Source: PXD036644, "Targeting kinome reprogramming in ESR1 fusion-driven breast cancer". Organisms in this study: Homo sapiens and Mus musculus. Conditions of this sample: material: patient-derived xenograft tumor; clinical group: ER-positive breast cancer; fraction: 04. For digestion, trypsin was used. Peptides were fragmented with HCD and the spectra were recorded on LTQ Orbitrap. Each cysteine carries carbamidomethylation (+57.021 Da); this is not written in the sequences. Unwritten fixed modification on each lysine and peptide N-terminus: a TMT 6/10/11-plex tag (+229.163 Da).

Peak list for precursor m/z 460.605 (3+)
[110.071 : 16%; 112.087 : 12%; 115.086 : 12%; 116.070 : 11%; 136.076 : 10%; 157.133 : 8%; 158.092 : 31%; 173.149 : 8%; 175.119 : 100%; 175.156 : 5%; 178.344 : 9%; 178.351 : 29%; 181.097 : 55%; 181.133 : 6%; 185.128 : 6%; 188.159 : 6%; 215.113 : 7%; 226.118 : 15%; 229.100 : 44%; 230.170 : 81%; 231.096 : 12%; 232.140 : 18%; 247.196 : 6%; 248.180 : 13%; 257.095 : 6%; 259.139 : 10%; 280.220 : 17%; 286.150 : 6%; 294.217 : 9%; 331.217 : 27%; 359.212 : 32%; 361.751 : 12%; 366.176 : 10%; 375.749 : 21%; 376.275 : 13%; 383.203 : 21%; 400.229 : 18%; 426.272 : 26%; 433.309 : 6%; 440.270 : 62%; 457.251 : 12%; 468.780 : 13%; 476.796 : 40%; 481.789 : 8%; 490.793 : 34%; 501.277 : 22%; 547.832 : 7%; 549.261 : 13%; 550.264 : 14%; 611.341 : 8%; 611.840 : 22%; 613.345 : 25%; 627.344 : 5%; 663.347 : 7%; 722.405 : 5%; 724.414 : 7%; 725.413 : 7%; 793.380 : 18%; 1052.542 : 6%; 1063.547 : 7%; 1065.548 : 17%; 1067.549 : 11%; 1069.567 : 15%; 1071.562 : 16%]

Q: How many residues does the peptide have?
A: 7 residues.

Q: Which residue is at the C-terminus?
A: That is arginine (R).

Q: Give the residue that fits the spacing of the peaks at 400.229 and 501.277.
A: Gap 101.048: threonine (T), residue mass 101.048.

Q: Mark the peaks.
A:
ion	m/z
y1 +R	175.119
y3 +PQ	400.229
y4 +T	501.277
y6 +YE	793.380
b1^2 +K	294.217
b2^2 +Y	375.749
b3^2 +E	440.270
b4^2 +T	490.793
y1-NH3	158.092
y2-NH3	286.150
y3-NH3	383.203
b4-H2O^2	481.789
immonium R-NH3	112.087
immonium Y	136.076
cleaved tag	230.170

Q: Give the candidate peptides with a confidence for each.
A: KYETPQR 99%

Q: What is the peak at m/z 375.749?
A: m/z: 375.749 | Ion: b2^2 | Description: the first 2 residues (KY), charge 2+